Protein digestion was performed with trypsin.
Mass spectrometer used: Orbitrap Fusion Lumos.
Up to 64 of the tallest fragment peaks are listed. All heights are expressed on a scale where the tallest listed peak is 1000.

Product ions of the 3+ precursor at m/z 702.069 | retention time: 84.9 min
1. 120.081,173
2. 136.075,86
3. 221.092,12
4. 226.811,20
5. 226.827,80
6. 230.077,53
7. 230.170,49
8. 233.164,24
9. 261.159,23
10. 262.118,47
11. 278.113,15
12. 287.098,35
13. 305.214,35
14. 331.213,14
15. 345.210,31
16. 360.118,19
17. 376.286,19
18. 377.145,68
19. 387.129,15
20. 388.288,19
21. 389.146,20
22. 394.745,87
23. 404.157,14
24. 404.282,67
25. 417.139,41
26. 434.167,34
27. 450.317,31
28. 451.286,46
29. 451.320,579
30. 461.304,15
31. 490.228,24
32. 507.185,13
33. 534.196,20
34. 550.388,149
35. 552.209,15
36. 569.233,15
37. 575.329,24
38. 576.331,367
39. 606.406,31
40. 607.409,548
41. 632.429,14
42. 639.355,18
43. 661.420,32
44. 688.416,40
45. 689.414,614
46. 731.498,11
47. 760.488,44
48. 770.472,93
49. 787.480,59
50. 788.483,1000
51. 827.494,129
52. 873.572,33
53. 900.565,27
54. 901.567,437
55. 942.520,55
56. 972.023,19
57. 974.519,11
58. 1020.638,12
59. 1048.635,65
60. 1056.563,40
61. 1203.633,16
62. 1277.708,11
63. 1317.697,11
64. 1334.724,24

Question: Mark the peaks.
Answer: 788.48 b5 | 689.41 b4 | 451.32 y1 | 607.41 y3 | 901.57 b6 | 576.33 b3 | 120.08 immonium F | 550.39 y2 | 827.49 y5 | 770.47 y4 | 136.08 immonium Y | 377.15 internal FND | 404.28 b1 | 1048.64 b7 | 942.52 y6 | 230.08 internal ND | 262.12 internal FN | 760.49 a5 | 1056.56 y7 | 305.21 whole tag | 287.10 internal NDG | 434.17 internal FNDG | 873.57 a6 | 661.42 a4 | 233.16 internal IF-28 | 490.23 internal IFND | 1334.72 b10 | 261.16 internal IF | 376.29 a1 | 1203.63 y8 | 461.30 b2 | 278.11 internal GYG | 1020.64 a7 | 221.09 internal GY | 1277.71 b9 | 1317.70 b10-17

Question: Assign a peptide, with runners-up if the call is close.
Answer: (+304.21)-VGDIVIFNDGYGVK(+304.21) (0.99)

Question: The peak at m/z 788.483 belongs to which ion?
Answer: m/z 788.483, ion b5, the first 5 residues (VGDIV), charge 1+.

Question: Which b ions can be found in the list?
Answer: b1, b2, b3, b4, b5, b6, b7, b9 and b10.

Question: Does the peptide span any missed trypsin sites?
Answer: None.